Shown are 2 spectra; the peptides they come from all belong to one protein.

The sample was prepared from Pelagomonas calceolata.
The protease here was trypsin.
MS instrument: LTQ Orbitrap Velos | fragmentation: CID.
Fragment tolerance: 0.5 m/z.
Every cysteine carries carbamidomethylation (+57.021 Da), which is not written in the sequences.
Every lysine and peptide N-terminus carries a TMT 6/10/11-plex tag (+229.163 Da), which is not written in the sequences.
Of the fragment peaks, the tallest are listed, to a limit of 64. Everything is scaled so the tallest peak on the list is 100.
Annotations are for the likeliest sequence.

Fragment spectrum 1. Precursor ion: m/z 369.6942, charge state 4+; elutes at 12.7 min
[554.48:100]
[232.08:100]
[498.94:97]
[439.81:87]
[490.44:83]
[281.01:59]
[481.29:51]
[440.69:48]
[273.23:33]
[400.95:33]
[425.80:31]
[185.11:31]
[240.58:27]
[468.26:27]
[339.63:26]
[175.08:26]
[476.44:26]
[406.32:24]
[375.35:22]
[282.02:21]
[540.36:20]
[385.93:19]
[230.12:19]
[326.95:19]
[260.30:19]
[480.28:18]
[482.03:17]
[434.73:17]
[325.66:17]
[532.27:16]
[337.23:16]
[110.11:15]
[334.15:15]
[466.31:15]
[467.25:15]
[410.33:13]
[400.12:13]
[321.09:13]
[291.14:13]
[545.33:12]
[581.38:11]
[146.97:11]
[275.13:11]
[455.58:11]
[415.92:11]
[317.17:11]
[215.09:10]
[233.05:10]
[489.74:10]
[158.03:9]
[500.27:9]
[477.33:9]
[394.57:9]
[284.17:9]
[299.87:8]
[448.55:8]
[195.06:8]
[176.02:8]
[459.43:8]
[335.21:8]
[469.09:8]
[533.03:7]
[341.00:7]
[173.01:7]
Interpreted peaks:
| m/z | ion |
|---|---|
| 175.08 | y1 |
| 232.08 | y2 |
| 185.11 | y3 2+ |
| 299.87 | y5 2+ |
| 375.35 | b4 2+ |
| 439.81 | b5 2+ |
| 490.44 | b6 2+ |
| 554.48 | b7 2+ |
| 110.11 | immonium H |
Proposed peptide: YREAETQHGR
Conf.: near certain
Could also be: none in contention

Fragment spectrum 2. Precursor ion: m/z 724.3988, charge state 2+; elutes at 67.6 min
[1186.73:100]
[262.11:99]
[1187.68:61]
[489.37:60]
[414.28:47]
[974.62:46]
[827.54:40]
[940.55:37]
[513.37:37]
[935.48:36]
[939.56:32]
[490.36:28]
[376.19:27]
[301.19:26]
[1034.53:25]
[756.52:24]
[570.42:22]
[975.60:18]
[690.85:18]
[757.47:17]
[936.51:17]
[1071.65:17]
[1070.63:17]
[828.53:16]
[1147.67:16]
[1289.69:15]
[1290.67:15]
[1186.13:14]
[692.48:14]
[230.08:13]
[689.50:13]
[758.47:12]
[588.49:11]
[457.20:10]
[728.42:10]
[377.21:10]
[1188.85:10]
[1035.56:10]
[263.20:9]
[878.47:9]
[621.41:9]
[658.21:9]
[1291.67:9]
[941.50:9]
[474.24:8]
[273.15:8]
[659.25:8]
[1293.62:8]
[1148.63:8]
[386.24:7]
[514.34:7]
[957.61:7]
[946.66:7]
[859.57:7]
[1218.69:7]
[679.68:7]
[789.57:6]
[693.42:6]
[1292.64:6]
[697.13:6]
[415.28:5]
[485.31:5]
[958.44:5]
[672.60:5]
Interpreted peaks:
| m/z | ion |
|---|---|
| 262.11 | y2 |
| 377.21 | y3 |
| 474.24 | y4 |
| 621.41 | y5 |
| 692.48 | y6 |
| 878.47 | y7 |
| 935.48 | y8 |
| 1034.53 | y9 |
| 1147.67 | y10 |
| 301.19 | b1 |
| 414.28 | b2 |
| 513.37 | b3 |
| 570.42 | b4 |
| 756.52 | b5 |
| 827.54 | b6 |
| 974.62 | b7 |
| 1071.65 | b8 |
| 1186.73 | b9 |
| 457.20 | y4-NH3 |
| 957.61 | b7-NH3 |
| 273.15 | a1 |
| 386.24 | a2 |
| 485.31 | a3 |
| 946.66 | a7 |
| 415.28 | b2 iso1 |
| 514.34 | b3 iso1 |
| 693.42 | y6 iso1 |
| 828.53 | b6 iso1 |
| 936.51 | y8 iso1 |
| 958.44 | b7-NH3 iso1 |
| 975.60 | b7 iso1 |
| 1035.56 | y9 iso1 |
| 1148.63 | y10 iso1 |
| 1187.68 | b9 iso1 |
Proposed peptide: ALVGWAFPDSR
Conf.: near certain
Could also be: none in contention

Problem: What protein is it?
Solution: Plastid light harvesting protein (PECAL_1P24180, A0A8J2S753).

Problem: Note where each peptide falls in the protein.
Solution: YREAETQHGR (87-96), ALVGWAFPDSR (152-162).

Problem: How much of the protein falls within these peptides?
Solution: 21 of 315 amino acid residues (7%).